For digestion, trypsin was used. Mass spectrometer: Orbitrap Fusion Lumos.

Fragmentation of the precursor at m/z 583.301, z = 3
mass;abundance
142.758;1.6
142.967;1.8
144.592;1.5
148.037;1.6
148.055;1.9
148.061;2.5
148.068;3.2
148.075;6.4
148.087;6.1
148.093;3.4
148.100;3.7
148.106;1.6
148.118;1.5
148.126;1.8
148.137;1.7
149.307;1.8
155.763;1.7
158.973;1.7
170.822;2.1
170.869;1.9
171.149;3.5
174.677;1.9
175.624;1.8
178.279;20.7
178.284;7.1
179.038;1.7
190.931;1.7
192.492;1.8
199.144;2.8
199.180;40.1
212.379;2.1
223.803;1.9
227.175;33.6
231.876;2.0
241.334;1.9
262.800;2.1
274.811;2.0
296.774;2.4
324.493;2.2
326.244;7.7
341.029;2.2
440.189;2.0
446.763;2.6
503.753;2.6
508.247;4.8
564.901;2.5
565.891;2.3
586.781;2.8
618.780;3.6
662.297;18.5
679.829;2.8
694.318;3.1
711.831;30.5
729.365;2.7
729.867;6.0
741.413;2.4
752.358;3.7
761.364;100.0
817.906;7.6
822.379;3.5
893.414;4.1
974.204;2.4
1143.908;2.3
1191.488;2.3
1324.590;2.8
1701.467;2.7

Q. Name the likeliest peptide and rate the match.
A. IIVVSDDIAQDEM(+15.99)RK
Confidence: 0.99

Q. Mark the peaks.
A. 761.36 y13 2+ | 199.18 a2 | 227.18 b2 | 711.83 y12 2+ | 662.30 y11 2+ | 326.24 b3 | 817.91 y14 2+ | 893.41 y7 | 752.36 y13-H2O 2+ | 618.78 y10 2+ | 822.38 y6 | 171.15 internal VV-CO | 694.32 y5 | 199.14 internal VV | 586.78 y10-CH4SO 2+ | 679.83 y12-CH4SO 2+ | 729.37 y13-CH4SO 2+ | 503.75 y8 2+

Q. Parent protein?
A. PTS system fructose-specific EIIB component (levE, P26380), residues 31 to 45.

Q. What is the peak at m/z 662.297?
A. You are looking at y11 2+ at m/z 662.297, which corresponds to the last 11 residues (SDDIAQDEMRK), charge 2+.

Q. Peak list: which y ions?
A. y5, y6, y7, y8, y10, y11, y12, y13 and y14.

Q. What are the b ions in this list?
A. b2 and b3.